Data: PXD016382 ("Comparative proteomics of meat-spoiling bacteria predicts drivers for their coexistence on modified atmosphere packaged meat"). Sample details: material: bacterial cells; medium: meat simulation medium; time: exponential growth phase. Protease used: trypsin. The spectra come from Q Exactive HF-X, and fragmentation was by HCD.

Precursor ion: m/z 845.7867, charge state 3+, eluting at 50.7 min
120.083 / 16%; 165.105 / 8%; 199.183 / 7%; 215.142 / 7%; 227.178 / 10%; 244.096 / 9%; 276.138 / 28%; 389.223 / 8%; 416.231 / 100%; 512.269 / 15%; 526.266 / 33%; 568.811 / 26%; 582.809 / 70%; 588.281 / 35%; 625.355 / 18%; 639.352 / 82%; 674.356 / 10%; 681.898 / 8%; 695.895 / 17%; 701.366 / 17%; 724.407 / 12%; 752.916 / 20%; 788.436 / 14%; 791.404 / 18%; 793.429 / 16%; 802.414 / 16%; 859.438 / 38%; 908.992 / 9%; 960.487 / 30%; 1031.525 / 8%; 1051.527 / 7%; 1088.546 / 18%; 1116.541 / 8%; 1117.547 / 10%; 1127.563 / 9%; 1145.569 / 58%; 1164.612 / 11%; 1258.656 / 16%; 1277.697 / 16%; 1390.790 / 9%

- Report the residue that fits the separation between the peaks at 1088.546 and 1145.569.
  That is a gap of 57.023, so it matches glycine (G) (residue mass 57.021).

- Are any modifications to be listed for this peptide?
  No reportable modification.

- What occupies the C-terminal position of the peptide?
  That is arginine (R).

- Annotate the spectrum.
  416.231 [y4]; 588.281 [y6]; 701.366 [y7]; 802.414 [y8]; 859.438 [y9]; 960.487 [y10]; 1031.525 [y11]; 1088.546 [y12]; 1145.569 [y13]; 1258.656 [y14]; 276.138 [b2]; 389.223 [b3]; 791.404 [b7]; 1051.527 [b9]; 526.266 [b9^2]; 1164.612 [b10]; 582.809 [b10^2]; 1277.697 [b11]; 639.352 [b11^2]; 1390.790 [b12]; 695.895 [b12^2]; 724.407 [b13^2]; 752.916 [b14^2]; 788.436 [b15^2]; 1127.563 [y13-H2O]; 908.992 [b18-H2O^2]; 199.183 [internal-IL-CO]; 215.142 [internal-TI]; 227.178 [internal-IL]; 120.083 [Imm-F]

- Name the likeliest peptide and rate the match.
  FQLAGHHPYILIGGATGTIGDPSGR, probability 0.99

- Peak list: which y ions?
  y4, y6, y7, y8, y9, y10, y11, y12, y13 and y14.

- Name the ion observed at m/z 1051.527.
  The identity of the m/z 1051.527 peak is b9: the first 9 residues (FQLAGHHPY), charge 1+.

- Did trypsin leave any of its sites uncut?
  No site was missed.

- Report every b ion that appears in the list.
  b2, b3, b7, b9, b10, b11, b12, b13, b14 and b15.